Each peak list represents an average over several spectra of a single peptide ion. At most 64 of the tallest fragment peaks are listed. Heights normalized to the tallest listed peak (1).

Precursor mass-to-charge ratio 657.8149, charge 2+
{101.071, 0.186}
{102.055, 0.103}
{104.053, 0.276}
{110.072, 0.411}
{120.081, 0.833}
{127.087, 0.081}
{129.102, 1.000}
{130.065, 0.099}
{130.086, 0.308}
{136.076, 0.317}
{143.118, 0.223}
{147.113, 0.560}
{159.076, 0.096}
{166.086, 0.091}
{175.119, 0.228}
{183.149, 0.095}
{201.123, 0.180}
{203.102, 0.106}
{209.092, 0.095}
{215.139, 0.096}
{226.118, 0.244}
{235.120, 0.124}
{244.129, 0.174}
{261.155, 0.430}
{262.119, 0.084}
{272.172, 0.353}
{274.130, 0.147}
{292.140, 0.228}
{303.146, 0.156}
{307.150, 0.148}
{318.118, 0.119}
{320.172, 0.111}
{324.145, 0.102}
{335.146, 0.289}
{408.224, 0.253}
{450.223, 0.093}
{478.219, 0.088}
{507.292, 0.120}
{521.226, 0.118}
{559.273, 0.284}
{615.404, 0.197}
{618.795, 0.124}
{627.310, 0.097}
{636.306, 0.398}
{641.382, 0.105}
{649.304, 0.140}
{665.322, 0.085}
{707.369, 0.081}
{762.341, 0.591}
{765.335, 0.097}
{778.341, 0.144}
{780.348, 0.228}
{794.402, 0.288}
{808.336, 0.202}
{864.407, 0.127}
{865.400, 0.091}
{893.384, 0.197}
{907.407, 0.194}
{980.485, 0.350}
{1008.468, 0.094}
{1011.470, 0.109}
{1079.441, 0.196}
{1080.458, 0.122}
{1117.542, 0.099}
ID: [+43.0058]-GPHWSAEVFNK 99%
Mods: carbamylation on the N-terminus
Molecular formula: C60H83N17O17
Calculated mass: 1313.6153 Da
Explained intensity: 49%
Protein: Type I restriction enzyme EcoKI endonuclease subunit (hsdR, P08956)
Location: 950-960
Organism: Escherichia coli
Fragment ions: Imm-E at 102.055 | Imm-H at 110.072 | Imm-F at 120.081 | y1-18 at 129.102 | y1-17 at 130.086 | y1 at 147.113 | y2-17 at 244.129 | y2 at 261.155 | a3 at 307.150 | b3 at 335.146 | y3 at 408.224 | y4 at 507.292 | b4 at 521.226 | y9(2+) at 559.273 | p-17(2+) at 649.304 | y6 at 707.369 | a7 at 780.348 | y7 at 794.402 | b7 at 808.336 | b8 at 907.407 | y8 at 980.485 | y9 at 1117.542

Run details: The analysed material came from Escherichia coli. The technique used to fragment the peptides was HCD.